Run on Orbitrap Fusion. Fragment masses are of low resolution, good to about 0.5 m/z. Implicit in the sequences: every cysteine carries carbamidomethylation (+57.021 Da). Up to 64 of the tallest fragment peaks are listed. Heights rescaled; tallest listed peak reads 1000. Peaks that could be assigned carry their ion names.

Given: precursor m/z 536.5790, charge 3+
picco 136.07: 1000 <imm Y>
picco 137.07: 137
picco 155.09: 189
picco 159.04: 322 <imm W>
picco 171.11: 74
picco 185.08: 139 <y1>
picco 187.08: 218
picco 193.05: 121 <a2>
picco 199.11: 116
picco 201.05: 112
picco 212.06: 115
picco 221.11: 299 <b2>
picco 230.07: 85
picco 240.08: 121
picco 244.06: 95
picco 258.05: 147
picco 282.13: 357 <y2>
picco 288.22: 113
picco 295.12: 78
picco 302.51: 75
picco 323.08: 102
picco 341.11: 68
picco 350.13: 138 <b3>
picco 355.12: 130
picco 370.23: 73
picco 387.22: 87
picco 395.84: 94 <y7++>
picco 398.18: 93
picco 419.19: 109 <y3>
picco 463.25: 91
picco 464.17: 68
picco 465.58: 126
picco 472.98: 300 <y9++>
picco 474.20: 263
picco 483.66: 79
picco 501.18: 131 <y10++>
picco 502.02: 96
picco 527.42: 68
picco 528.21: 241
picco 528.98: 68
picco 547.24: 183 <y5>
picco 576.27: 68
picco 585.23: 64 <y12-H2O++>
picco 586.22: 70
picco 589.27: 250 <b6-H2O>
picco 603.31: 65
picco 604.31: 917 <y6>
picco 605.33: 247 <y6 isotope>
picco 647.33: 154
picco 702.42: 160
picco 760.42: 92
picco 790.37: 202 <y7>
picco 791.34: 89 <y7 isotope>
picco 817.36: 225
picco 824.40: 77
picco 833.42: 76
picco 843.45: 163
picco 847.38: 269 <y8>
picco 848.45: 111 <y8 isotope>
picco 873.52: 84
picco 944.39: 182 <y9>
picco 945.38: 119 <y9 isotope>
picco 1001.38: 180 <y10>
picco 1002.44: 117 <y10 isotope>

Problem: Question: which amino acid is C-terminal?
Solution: Arginine (R).

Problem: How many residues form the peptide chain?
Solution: The peptide has 16 residues.

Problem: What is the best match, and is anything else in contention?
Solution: YGEAGEGPGWGGAHPR(+10) - 0.99

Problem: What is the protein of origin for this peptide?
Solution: Valine--tRNA ligase (VARS1, P26640), residues 24 to 39.